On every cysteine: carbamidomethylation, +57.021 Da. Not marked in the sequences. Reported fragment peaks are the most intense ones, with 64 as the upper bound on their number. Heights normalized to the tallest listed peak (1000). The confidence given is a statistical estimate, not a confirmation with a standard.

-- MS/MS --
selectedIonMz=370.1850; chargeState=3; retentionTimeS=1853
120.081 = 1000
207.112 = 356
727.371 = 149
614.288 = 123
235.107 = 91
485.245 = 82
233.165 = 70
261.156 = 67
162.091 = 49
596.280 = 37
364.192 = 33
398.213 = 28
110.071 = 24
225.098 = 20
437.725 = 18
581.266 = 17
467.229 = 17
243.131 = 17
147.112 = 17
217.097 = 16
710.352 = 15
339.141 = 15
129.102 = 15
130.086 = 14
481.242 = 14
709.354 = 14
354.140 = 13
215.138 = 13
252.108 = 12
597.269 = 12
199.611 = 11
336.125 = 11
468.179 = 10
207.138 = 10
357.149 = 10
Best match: FSFLESHNK, probability 99%
PTMs: none; Formula: C51H73N13O15; Precursor error: -1.6 ppm; Bond coverage: 8 of 8; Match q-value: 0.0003; Observed mass: 1107.533 Da; Order not shown by the fragments: none
Annotation: y1 +K at 147.112, y2 +N at 261.156, y3 +H at 398.213, y3^2+ at 199.611, y4 +S at 485.245, y4^2+ at 243.131, y5 +E at 614.288, y6 +L at 727.371, y6^2+ at 364.192, y7^2+ +F at 437.725, y8^2+ +S at 481.242, b2 +FS at 235.107, y1-18 at 129.102, y1-17 at 130.086, y4-18 at 467.229, y5-18 at 596.280, y5-17 at 597.269, y6-18 at 709.354, y6-17 at 710.352, b2-18 at 217.097, a2 at 207.112, int SH at 225.098, int HN at 252.108, int SHN at 339.141, int ESH at 354.140, int ESHN at 468.179, H immonium at 110.071, F immonium at 120.081

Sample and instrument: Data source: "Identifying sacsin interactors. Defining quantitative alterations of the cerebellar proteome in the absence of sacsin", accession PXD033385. The study covers Homo sapiens and Mus musculus. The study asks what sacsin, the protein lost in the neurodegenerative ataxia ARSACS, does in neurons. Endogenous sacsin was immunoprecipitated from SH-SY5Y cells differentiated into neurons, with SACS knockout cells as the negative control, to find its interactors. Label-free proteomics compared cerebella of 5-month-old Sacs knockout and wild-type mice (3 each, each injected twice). Recorded for this sample: strain: C57BL/6; material: cerebellum; genotype: Sacs knockout; extract: whole tissue lysate (8 M urea); method: Orbitrap Exploris 480. Protease used: trypsin. Which fragmentation method? HCD.